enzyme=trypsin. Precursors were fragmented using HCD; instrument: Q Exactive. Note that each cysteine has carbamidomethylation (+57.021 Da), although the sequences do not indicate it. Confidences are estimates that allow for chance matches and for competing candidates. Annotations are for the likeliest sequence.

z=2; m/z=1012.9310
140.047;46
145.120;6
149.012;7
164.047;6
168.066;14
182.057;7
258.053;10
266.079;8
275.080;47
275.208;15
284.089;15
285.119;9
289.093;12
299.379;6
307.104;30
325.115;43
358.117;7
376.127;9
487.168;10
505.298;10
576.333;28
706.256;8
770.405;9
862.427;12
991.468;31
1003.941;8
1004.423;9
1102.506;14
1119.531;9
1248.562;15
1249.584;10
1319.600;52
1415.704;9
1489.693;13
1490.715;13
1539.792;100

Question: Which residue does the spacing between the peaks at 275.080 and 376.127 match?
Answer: That is a gap of 101.047, so it matches threonine (T) (residue mass 101.048).

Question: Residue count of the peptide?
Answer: The peptide is 18 residues long.

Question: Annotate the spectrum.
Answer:
m/z 275.208: y2
m/z 505.298: y4
m/z 576.333: y5
m/z 862.427: y8
m/z 991.468: y9
m/z 1119.531: y10
m/z 1248.562: y11
m/z 1319.600: y12
m/z 1489.693: y14
m/z 275.080: b2
m/z 376.127: b3
m/z 706.256: b6
m/z 1102.506: y10-NH3
m/z 258.053: b2-NH3
m/z 358.117: b3-H2O
m/z 1003.941: precursor-H2O 2+
m/z 1004.423: precursor-NH3 2+

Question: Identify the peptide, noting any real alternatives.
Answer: NCTCGLAEQENGDATEKK 90%

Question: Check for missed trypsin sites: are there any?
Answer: It contains 1, located after K17.